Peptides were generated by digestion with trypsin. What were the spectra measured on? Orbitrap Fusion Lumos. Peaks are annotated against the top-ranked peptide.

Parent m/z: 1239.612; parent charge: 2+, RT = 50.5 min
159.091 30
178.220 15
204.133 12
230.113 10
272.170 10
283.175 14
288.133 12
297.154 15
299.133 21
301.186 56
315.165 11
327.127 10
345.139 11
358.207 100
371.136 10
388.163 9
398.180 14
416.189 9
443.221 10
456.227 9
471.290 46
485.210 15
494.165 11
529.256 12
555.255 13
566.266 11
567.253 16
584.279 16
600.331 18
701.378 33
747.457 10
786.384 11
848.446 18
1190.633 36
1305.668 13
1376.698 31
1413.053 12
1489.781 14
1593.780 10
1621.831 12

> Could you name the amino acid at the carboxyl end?
Lysine, symbol K.

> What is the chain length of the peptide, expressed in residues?
23 amino acid residues.

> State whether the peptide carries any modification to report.
Nope.

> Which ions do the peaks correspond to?
mz,ion
204.13,y2
301.19,y3
358.21,y4
471.29,y5
600.33,y6
701.38,y7
848.45,y8
1190.63,y12
1305.67,y13
1376.70,y14
1489.78,y15
288.13,b2
416.19,b3
283.18,y3-H2O
398.18,b3-H2O
485.21,b4-H2O
584.28,b5-H2O
230.11,internal TQ
297.15,internal QSV-H2O
315.17,internal QSV
345.14,internal DGAT
388.16,internal QQM
443.22,internal QSVQ
159.09,Imm-W

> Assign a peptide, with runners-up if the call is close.
1) WTQSVQQMIADGATLFTEIGPGK: 99%

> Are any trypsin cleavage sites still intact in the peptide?
No missed sites.